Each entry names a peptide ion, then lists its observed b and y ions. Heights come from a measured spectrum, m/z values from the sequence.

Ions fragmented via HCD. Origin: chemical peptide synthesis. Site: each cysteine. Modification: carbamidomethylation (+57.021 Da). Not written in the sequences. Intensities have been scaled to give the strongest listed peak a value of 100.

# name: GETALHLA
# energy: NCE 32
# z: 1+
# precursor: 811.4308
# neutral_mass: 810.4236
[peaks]
187.07[4%] b2
288.12[14%] b3
340.20[86%] y3
359.16[24%] b4
453.28[15%] y4
472.24[18%] b5
609.30[100%] b6
625.37[7%] y6
722.38[52%] b7

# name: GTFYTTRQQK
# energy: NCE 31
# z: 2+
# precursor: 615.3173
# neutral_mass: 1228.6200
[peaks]
147.11[16%] y1
159.08[8%] b2
275.17[5%] y2
306.14[14%] b3
381.22[8%] y6 2+
462.75[32%] y7 2+
536.28[62%] y8 2+
559.33[14%] y4
570.26[5%] b5
586.81[11%] y9 2+
660.38[35%] y5
761.43[100%] y6
827.40[14%] b7
924.49[81%] y7
955.46[11%] b8
1071.56[22%] y8
1083.52[16%] b9

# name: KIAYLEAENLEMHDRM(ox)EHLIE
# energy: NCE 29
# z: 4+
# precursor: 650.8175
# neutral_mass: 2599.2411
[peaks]
148.06[85%] y1
242.19[17%] b2
261.14[55%] y2
313.22[12%] b3
359.71[15%] b6 2+
374.23[5%] y3
395.23[9%] b7 2+
459.75[5%] b8 2+
476.29[65%] b4
511.29[17%] y4
516.77[5%] b9 2+
561.59[11%] y13 3+
573.31[9%] b10 2+
589.37[89%] b5
604.61[6%] y14 3+
605.30[3%] b15 3+
628.29[14%] y15 3+
663.80[18%] y10 2+
697.33[23%] b17 3+
718.41[100%] b6
728.32[53%] y11 2+
743.01[82%] b18 3+
763.35[5%] y18 3+
780.71[29%] b19 3+
784.86[33%] y12 2+
787.03[9%] y19 3+
787.37[11%] y6
789.45[56%] b7
818.40[9%] b20 3+
841.88[62%] y13 2+
906.41[27%] y14 2+
918.49[29%] b8
941.92[39%] y15 2+
1006.45[14%] y16 2+
1032.54[20%] b9
1045.49[18%] b17 2+
1062.99[8%] y17 2+
1114.02[9%] b18 2+

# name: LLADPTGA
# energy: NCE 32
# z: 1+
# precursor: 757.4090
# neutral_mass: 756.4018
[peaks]
227.18[17%] b2
248.12[15%] y3
298.21[3%] b3
345.18[100%] y4
413.24[14%] b4
460.20[16%] y5
668.36[3%] b7

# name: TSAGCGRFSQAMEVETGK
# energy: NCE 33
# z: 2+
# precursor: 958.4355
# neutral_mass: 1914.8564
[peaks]
147.11[36%] y1
204.13[73%] y2
305.18[100%] y3
434.22[44%] y4
533.29[35%] y5
562.25[36%] b11 2+
627.77[15%] b12 2+
692.29[45%] b13 2+
793.38[10%] y7
806.35[9%] b15 2+
864.40[27%] y16 2+
924.40[13%] b9
1052.46[15%] b10
1123.49[39%] b11
1254.54[29%] b12
1383.58[70%] b13
1482.65[32%] b14
1611.69[31%] b15

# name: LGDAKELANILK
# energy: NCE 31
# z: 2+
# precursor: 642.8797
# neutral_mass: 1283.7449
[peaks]
147.11[100%] y1
171.11[14%] b2
260.20[94%] y2
286.14[63%] b3
357.18[28%] b4
373.28[21%] y3
456.74[35%] b9 2+
464.79[20%] y8 2+
485.27[10%] b5
487.32[18%] y4
500.31[71%] y9 2+
513.28[17%] b10 2+
557.83[38%] y10 2+
558.36[31%] y5
586.34[81%] y11 2+
614.31[28%] b6
671.45[33%] y6
727.40[15%] b7
798.44[22%] b8
800.49[73%] y7
912.48[62%] b9
928.58[36%] y8
999.62[14%] y9
1025.56[51%] b10
1114.65[4%] y10
1138.65[15%] b11
1171.67[6%] y11

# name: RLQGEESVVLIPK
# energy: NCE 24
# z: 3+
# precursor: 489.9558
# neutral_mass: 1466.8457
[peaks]
147.11[13%] y1
244.17[62%] y2
270.19[8%] b2
285.20[10%] y5 2+
292.66[6%] b5 2+
334.74[4%] y6 2+
357.18[4%] b6 2+
357.25[23%] y3
378.25[4%] y7 2+
398.25[22%] b3
400.70[11%] b7 2+
450.23[9%] b8 2+
455.27[11%] b4
470.33[40%] y4
499.77[13%] b9 2+
556.31[5%] b10 2+
569.40[100%] y5
584.32[43%] b5
668.47[20%] y6
713.36[32%] b6
755.50[28%] y7
800.39[40%] b7
884.55[8%] y8
899.46[23%] b8
998.53[9%] b9
1111.61[4%] b10